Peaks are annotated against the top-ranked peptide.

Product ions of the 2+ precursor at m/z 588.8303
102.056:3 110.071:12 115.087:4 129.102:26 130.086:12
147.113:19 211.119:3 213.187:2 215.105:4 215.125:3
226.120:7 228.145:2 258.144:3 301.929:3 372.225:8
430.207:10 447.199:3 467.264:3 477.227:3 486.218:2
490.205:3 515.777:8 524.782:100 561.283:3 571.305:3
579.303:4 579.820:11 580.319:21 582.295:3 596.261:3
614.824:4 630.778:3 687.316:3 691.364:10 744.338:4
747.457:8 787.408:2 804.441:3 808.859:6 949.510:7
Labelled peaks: 147.113: y1 +K, 747.457: y6, 949.510: y8 +SD, 228.145: b2 +AR, 430.207: b4 +SD, 787.408: b7 +MLL, 515.777: b9++ +SR, 129.102: y1-H2O, 130.086: y1-NH3, 211.119: b2-NH3, 579.820: prec-H2O++, 580.319: prec-NH3++, 490.205: int(RSDM)
Proposed sequence: ARSDMLLSRK
Chance of being right: 90%
Alternatives: none close
Modifications: none
Chemical formula: C48H89N17O15S
Calculated monoisotopic mass: 1175.6445 Da
Precursor mass error: +1.3 ppm
Bond coverage: 4 of 9
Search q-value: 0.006
From protein: Protein NipSnap homolog 2 (Nipsnap2, O55126)
Protein's organism: Mus musculus
Order not shown by the fragments: A1-R2, S3-D4, M5-L7, S8-R9

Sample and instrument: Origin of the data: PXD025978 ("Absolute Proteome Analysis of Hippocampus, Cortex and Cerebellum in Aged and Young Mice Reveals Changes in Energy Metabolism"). The sample material stems from Mus musculus. Conditions of this sample: strain: C57BL/10J; extract: SDS lysate, MED FASP LysC and trypsin digest. Protein digestion was performed with trypsin. Spectra were acquired by HCD fragmentation; the instrument was Q Exactive HF.